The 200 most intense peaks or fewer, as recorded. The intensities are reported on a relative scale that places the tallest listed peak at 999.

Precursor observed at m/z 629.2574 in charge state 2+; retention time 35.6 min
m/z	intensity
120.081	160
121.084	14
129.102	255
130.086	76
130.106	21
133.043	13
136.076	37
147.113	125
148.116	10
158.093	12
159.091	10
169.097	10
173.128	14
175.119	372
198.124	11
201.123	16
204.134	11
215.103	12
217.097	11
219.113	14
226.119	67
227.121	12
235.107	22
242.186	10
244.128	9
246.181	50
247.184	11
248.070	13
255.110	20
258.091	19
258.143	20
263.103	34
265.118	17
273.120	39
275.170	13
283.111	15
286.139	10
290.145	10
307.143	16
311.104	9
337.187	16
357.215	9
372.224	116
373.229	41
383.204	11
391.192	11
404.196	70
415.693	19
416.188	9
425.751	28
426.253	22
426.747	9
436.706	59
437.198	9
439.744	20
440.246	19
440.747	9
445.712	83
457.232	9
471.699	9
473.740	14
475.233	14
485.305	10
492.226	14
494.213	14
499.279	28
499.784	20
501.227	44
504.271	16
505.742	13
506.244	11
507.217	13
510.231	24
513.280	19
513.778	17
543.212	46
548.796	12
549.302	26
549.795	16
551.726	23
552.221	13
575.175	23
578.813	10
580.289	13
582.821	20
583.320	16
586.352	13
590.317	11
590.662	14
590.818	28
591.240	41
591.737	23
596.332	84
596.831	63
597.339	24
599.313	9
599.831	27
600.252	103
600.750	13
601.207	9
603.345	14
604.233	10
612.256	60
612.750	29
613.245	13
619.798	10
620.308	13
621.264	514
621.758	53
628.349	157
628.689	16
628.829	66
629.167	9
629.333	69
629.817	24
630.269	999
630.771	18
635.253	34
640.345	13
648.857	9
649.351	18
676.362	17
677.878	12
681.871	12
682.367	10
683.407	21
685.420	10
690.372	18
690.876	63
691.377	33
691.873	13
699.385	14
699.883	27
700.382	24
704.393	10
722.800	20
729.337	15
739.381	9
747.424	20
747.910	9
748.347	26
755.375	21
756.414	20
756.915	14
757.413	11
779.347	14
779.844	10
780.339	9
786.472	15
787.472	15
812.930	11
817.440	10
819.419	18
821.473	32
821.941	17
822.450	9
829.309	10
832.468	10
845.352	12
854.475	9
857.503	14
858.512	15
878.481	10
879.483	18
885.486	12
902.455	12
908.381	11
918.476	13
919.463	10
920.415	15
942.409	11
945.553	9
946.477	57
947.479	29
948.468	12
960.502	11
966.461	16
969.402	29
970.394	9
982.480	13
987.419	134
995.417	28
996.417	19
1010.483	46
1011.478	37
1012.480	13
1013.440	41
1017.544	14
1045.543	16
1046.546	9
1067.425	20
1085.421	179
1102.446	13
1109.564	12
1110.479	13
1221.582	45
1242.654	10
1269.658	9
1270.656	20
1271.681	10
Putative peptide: FDSC[+57.0215]IC[+57.0215]APC[+57.0215]K
Confidence: probable, 90%
PTMs: carbamidomethylation on C4, carbamidomethylation on C6 and carbamidomethylation on C9; Formula: C51H80N14O17S3; Precursor mass error: +1.1 ppm; Matched intensity: 13%; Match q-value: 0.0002; Organism: Dicentrarchus labrax; Observed mass: 1256.500 Da; Order taken from the database: F1-D2, I5-C6
Labelled peaks:
m/z 147.113: y1+
m/z 307.143: y2+
m/z 404.196: y3+
m/z 475.233: y4+
m/z 748.347: y6+
m/z 908.381: y7+
m/z 995.417: y8+
m/z 263.103: b2+
m/z 129.102: y1-H2O+
m/z 130.086: y1-NH3+
m/z 235.107: a2+
m/z 120.081: immonium F
m/z 133.043: immonium C(cam)
m/z 121.084: immonium F 13C
m/z 130.106: y1-H2O+ 13C
m/z 148.116: y1+ 13C
m/z 996.417: y8+ 13C
Probably co-isolated: LKEDRVHFATVTLPQK (3+, m/z 628.02): b2+ 242.186, y2+ 275.170, y3+ 372.224, y4+ 485.305, y5+ 586.352, y6+ 685.420, y7+ 786.472, y8+ 857.503, b7+ 878.481

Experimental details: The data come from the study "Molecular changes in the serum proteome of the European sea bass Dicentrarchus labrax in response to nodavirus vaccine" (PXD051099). The biological material was derived from Dicentrarchus labrax. Sample details: material: blood serum. Proteolytic enzyme: trypsin. MS instrument: Orbitrap Exploris 480.